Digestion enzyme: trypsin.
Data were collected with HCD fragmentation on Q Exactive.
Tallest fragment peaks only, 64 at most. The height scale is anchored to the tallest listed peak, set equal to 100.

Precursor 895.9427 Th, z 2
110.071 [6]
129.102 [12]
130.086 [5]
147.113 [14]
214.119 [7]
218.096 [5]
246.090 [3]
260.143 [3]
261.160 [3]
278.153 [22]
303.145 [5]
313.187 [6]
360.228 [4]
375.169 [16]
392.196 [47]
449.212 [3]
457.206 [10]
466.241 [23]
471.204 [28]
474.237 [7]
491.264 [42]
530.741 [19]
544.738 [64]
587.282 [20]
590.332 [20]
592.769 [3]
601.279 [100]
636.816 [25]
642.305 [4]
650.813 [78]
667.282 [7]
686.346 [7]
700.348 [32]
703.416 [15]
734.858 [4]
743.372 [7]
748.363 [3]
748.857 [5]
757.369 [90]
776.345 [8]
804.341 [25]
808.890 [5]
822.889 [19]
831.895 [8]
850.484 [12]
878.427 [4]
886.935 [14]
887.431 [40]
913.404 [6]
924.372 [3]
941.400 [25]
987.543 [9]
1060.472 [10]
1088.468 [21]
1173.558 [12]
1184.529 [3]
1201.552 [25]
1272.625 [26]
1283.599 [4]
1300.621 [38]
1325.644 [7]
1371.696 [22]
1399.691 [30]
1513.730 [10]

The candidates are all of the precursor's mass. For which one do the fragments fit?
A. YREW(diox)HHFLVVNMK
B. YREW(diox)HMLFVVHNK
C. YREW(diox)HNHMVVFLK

A, which is YREW(diox)HHFLVVNMK. Match counts for b and y ions: 24 for A, 7 for B and 6 for C.

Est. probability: 0.90
Ions assigned:
  110.07 Imm-H
  129.10 y1-H2O+
  130.09 y1-NH3+
  147.11 y1+
  214.12 int. VN
  218.10 int. NM-CO
  246.09 int. NM
  260.14 y2-H2O+
  261.16 int. FL
  278.15 y2+
  303.15 b2-NH3+
  313.19 int. VVN
  360.23 int. FLV
  375.17 y3-NH3+
  392.20 y3+
  449.21 b3+
  471.20 b6++
  474.24 y4-NH3+
  491.26 y4+
  544.74 b7++
  590.33 y5+
  592.77 b8-NH3++
  601.28 b8++
  642.31 b9-NH3++
  650.81 b9++
  667.28 b4+
  700.35 b10++
  703.42 y6+
  748.36 b11-H2O++
  748.86 b11-NH3++
  757.37 b11++
  776.35 a5+
  804.34 b5+
  822.89 b12++
  850.48 y7+
  886.94 parent-H2O++
  887.43 parent-NH3++
  913.40 a6+
  924.37 b6-NH3+
  941.40 b6+
  987.54 y8+
  1060.47 a7+
  1088.47 b7+
  1173.56 a8+
  1184.53 b8-NH3+
  1201.55 b8+
  1272.63 a9+
  1283.60 b9-NH3+
  1300.62 b9+
  1325.64 y10-NH3+
  1371.70 a10+
  1399.69 b10+
  1513.73 b11+